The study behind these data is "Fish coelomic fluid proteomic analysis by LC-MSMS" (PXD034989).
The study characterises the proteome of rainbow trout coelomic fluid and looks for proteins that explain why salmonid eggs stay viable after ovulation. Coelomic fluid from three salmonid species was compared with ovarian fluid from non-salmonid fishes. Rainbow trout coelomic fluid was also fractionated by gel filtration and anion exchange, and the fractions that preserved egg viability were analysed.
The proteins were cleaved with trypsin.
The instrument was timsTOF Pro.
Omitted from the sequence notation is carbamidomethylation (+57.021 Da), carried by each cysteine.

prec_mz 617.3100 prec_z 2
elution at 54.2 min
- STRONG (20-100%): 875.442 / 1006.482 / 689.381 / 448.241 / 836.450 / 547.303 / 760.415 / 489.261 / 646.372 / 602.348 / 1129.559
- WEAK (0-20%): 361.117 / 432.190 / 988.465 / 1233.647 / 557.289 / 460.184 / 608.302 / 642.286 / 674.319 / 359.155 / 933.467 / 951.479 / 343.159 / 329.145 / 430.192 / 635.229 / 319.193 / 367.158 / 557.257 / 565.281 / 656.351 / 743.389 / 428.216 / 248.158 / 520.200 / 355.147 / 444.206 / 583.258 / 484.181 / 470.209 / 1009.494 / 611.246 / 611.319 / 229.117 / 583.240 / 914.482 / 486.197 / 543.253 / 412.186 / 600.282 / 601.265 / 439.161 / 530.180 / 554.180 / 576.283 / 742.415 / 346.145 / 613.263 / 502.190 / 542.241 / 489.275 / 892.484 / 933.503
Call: NLMDNVVEATK
Estimated confidence: 0.99
Chemical formula: C51H88N14O19S; Monoisotopic mass: 1232.6071 Da; Precursor mass error: -1.3 ppm; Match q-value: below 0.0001; Residues whose order the peaks leave open: N1-L2, T10-K11
Ion assignments:
248.158	y2
319.193	y3
448.241	y4
547.303	y5
646.372	y6
760.415	y7
875.442	y8
1006.482	y9
743.389	y7-17
988.465	y9-18
608.302	p-18^2
329.145	internal-DNV
361.117	internal-MDN
460.184	internal-MDNV